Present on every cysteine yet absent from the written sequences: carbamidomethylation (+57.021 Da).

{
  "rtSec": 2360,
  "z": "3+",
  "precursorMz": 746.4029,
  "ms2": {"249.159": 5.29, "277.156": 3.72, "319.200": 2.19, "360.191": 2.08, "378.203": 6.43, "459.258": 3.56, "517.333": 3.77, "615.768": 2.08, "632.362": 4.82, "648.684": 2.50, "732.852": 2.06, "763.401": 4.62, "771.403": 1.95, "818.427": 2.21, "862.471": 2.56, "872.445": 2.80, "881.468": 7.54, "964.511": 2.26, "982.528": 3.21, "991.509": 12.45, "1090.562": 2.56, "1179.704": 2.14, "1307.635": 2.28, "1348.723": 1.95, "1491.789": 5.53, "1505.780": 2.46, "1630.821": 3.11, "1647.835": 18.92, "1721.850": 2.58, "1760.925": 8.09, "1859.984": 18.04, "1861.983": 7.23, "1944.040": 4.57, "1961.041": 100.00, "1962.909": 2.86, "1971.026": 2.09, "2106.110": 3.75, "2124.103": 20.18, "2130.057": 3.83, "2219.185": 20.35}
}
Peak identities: y3 +TAK at 319.200, y5 +VV at 517.333, y6 +D at 632.362, y7 +M at 763.401, y8 +V at 862.471, y9 +E at 991.509, y15 at 1647.835, y16 +I at 1760.925, y17 +V at 1859.984, y18 +T at 1961.041, y19 +Y at 2124.103, b2 +LY at 277.156, b3 +T at 378.203, y15-NH3 at 1630.821, y16-NH3²⁺ at 872.445, y19-H2O at 2106.110, b3-H2O at 360.191, b4-H2O at 459.258, a2 at 249.159
Best candidate: LYTVINNSNKVEVMDVVTAK (prob. 99%)
Modifications: none
Chemical formula: C98H165N25O32S
Calculated monoisotopic mass: 2236.1773 Da
Share of listed intensity explained: 73%
Cleavages seen: 11 of 19
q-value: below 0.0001
Source protein: DNA-binding beta-propeller fold protein YncE (SAMN05444388_10112, A0A1M5FMB6)
Protein positions: 101-120
Taxon: Flavobacterium johnsoniae
Measured neutral mass: 2236.187 Da
Order taken from the database: N6-V11, T18-K20

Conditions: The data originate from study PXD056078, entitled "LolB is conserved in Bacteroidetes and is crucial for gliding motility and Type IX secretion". The sample analysed here came from Flavobacterium johnsoniae. Enzyme: trypsin. Instrument: timsTOF Pro.